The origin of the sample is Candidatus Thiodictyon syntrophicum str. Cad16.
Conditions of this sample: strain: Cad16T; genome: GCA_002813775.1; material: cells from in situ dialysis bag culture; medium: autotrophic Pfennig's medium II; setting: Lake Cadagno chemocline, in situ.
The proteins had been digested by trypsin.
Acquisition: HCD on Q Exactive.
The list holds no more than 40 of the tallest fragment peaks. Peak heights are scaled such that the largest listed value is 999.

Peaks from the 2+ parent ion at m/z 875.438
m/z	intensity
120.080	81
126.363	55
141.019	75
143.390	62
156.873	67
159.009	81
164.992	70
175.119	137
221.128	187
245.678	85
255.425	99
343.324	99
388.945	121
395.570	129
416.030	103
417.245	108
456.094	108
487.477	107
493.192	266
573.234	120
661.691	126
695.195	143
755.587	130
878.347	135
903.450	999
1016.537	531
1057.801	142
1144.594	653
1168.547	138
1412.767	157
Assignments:
175.119 y1 +R
417.245 y3 +LE
903.450 y8
1016.537 y9 +I
1144.594 y10 +Q
493.192 b4
221.128 a2
120.080 immonium F
Candidates, best first:
  TFDEIQIGQTAELER	90%
Modifications: none; Chemical formula: C75H120N20O28; Calculated monoisotopic mass: 1748.8581 Da; Intensity explained: 56%; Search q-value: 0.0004; From protein: Enoyl-CoA hydratase (THSYN_30760, A0A2K8UIC4); Position in protein: 10-24; Taxon: Candidatus Thiodictyon; Precursor neutral mass: 1748.861 Da; Order taken from the database: T1-E4, G8-E12, L13-E14